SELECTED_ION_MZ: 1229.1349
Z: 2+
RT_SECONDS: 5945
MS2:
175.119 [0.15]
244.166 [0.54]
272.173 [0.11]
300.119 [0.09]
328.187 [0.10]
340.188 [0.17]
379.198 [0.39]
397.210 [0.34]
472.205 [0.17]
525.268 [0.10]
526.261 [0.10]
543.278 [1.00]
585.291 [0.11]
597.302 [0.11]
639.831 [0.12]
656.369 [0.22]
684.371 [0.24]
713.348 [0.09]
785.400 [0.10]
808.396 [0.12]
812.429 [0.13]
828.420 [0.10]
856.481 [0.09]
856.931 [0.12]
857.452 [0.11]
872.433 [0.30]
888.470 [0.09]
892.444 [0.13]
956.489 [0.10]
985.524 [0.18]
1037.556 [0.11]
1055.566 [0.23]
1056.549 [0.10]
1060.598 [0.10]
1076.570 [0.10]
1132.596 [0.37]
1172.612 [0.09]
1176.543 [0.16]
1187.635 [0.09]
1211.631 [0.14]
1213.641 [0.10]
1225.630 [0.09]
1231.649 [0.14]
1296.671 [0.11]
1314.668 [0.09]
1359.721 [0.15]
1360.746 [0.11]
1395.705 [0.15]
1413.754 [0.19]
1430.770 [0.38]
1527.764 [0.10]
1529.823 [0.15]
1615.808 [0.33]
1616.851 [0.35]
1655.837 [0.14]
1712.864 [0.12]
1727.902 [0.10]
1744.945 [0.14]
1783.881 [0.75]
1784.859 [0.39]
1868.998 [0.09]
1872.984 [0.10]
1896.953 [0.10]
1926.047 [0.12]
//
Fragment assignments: {"b5": 472.205, "b6": 585.291, "b7": 713.348, "y9": 1060.598, "y14": 1616.851, "y15-NH3": 1727.902, "y15": 1744.945, "y16": 1872.984}
Sequences that fit: {"GAIDDLQQGE[Carbamidomethyl]LEAFIQNLNLAK": 0.15, "GAIDDLQQGELE[Carbamidomethyl]AFIQNLNLAK": 0.15}
Same sequence; the site is what is uncertain.

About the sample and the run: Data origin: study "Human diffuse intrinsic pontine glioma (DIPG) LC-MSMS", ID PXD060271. The sample is from Homo sapiens. Protein digestion was performed with trypsin. Which instrument and fragmentation? Q Exactive HF and HCD.